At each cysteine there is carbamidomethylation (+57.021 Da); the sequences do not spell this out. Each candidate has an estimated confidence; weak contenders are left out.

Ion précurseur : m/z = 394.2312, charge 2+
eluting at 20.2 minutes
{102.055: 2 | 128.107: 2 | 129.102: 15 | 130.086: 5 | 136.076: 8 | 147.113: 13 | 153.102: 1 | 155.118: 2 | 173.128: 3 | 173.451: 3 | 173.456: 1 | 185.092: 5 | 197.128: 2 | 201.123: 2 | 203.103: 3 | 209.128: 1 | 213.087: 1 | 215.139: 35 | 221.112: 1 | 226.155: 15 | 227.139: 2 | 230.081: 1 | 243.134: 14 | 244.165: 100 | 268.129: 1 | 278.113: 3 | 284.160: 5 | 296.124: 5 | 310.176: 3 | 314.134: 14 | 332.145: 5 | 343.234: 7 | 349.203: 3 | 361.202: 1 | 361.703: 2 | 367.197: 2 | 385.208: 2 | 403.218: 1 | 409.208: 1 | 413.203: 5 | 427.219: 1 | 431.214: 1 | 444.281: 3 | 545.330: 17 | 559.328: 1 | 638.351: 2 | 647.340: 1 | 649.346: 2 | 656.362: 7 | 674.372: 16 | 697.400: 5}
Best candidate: IETTVPK
Confidence: 99%
Not ruled out: -
Monoisotopic mass: 786.4487 Da; Source protein: 50S ribosomal protein L17 (SMUL_2677, A0AA86AQN1); Species: Sulfurospirillum multivorans; Precursor neutral mass: 786.448 Da
Peak labels: imm E at 102.06, y1-H2O at 129.10, y1-NH3 at 130.09, y1 at 147.11, int. TV-CO at 173.13, int. TT-H2O at 185.09, int. VP at 197.13, int. TV at 201.12, int. TT at 203.10, a2 at 215.14, y2-H2O at 226.16, y2-NH3 at 227.14, b2 at 243.13, y2 at 244.17, int. ETT-H2O at 314.13, int. ETT at 332.15, y3 at 343.23, b4-H2O at 427.22, int. ETTV at 431.21, y4 at 444.28, y5 at 545.33, y6-H2O at 656.36, y6 at 674.37

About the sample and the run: Organisms in this study: Sulfurospirillum multivorans and Sulfurospirillum cavolei NBRC 109482. Experimental condition: material: cells; extract: crude extract, short SDS gel cleanup. Peptides were generated by digestion with trypsin. Instrument: Orbitrap Fusion; fragmentation: HCD.